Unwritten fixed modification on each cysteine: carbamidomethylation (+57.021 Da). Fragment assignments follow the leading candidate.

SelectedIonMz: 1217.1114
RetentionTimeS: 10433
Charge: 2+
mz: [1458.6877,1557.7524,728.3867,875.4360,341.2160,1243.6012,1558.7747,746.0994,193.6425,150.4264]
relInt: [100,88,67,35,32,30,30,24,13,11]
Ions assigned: y8 (875.4360) | y12 (1243.6012) | y15 (1458.6877) | y16 (1557.7524) | b3 (341.2160) | b15 (1558.7747)
Possible identities:
#1 LINYCLVVGGTGPVDEW(+15.99)GIAGAR	35%
Observed mass: 2432.208 Da

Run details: Recorded for this sample: organism: Trichodesmium; material: colonies of mixed morphology; setting: open ocean surface, subtropical Atlantic; extract: SDS protein extract, tryptic digest. Digestion of the proteins employed trypsin. Mass spectrometer used: Q Exactive HF.